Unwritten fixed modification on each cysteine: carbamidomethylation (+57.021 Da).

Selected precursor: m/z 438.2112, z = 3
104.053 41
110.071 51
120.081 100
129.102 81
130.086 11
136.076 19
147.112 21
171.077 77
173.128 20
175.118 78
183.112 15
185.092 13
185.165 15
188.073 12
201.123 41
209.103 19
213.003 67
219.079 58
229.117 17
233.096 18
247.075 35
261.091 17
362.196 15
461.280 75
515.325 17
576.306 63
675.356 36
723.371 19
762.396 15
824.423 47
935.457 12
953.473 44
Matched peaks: y1 at 175.12 | y4 at 461.28 | y5 at 576.31 | y6 at 723.37 | y6^2 at 362.20 | y7 at 824.42 | y8 at 953.47 | b2 at 229.12 | y8-H2O at 935.46 | a2 at 201.12 | internal DM-CO at 219.08 | internal ME-CO at 233.10 | internal DM at 247.08 | internal ME at 261.09 | imm M at 104.05 | imm F at 120.08
Possible sequences:
  IDMETFDGTKR (near certain, 99%)
Elemental formula: C55H89N15O20S
Theoretical neutral mass: 1311.6129 Da
Backbone bonds with an ion: 7 of 10
Order taken from the database: I1-D2, G8-K10

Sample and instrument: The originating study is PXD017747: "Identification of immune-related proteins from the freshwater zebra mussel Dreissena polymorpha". This sample is of Dreissena polymorpha origin. The peptides come from proteins digested with trypsin. Data acquired on Q Exactive HF.